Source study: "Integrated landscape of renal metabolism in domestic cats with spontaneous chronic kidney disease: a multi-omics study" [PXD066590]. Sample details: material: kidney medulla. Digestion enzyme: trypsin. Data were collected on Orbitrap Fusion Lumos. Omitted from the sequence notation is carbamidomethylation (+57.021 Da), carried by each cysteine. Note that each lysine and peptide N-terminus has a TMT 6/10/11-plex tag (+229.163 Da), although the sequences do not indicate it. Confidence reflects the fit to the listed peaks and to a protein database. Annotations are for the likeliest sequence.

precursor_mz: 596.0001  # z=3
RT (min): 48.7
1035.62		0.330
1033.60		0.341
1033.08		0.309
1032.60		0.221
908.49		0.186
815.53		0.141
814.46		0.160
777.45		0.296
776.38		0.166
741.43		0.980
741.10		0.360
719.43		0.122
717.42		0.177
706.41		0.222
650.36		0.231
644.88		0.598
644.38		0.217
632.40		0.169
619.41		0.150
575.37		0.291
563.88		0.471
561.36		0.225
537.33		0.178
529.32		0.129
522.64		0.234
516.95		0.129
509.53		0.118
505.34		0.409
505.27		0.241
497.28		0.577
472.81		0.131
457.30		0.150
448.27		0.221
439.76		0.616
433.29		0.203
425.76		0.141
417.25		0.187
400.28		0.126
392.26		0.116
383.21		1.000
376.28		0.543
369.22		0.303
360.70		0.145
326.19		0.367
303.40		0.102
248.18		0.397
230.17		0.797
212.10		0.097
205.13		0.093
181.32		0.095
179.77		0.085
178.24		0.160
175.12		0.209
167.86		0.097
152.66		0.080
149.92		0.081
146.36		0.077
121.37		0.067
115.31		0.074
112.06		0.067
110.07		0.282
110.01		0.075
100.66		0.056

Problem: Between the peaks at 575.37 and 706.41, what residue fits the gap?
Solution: The step is 131.04; methionine (M) has residue mass 131.04 and matches it.

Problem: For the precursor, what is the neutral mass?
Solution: By the relation M = (m/z − 1.00728) × 3, M is 1784.978 Da.

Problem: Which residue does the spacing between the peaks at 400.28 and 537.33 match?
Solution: Between the peaks lies a gap of 137.05, matching histidine (H), for which the residue mass is 137.06.

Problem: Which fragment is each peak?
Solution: 110.07: immonium H; 230.17: whole tag; 326.19: b4++; 376.28: y1; 383.21: b5++; 400.28: b2; 439.76: b6++; 505.27: b7++; 537.33: b3; 575.37: y3; 706.41: y4; 777.45: y5; 908.49: y6

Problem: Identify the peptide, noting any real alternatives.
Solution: VAHNNLMAMAQK (99%)

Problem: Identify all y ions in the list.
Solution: y1, y3, y4, y5 and y6.

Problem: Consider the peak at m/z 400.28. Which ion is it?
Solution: Peak at m/z 400.28, assigned b2: the first 2 residues (VA), charge 1+.

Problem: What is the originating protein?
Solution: C4a anaphylatoxin (A0ABI7YU38), residues 1316 to 1327.